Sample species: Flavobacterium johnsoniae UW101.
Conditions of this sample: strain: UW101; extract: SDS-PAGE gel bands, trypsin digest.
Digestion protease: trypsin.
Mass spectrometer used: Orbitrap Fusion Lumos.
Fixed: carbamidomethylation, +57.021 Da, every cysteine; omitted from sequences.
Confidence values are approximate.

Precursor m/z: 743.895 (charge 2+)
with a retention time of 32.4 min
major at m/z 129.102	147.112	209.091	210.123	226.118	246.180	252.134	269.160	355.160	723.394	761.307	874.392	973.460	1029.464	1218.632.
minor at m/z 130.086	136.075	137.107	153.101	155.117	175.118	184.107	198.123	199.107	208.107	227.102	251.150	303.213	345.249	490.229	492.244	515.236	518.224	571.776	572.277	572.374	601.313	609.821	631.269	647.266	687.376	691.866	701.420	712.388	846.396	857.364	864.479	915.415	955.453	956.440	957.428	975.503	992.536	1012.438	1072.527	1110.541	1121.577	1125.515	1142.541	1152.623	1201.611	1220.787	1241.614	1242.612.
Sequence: (+26.02)-NKPEQYENIVVK, moderate
Peaks accounted for: 129.102 (y1-H2O) | 130.086 (y1-NH3) | 136.075 (imm(Y)) | 147.112 (y1) | 199.107 (int. PE-CO) | 209.091 (int. PE-H2O) | 227.102 (int. PE) | 246.180 (y2) | 251.150 (b2-H2O) | 252.134 (b2-NH3) | 269.160 (b2) | 345.249 (y3) | 355.160 (int. PEQ) | 515.236 (b8++) | 518.224 (int. PEQY) | 571.776 (b9++) | 572.277 (b9++ iso1) | 572.374 (y5) | 601.313 (y10-NH3++) | 609.821 (y10++) | 647.266 (int. PEQYE) | 701.420 (y6) | 761.307 (int. PEQYEN) | 864.479 (y7) | 915.415 (b7) | 975.503 (y8-NH3) | 992.536 (y8) | 1012.438 (b8-NH3) | 1029.464 (b8) | 1121.577 (y9) | 1125.515 (b9-NH3) | 1142.541 (b9) | 1201.611 (y10-NH3) | 1218.632 (y10) | 1241.614 (b10) | 1242.612 (b10 iso1)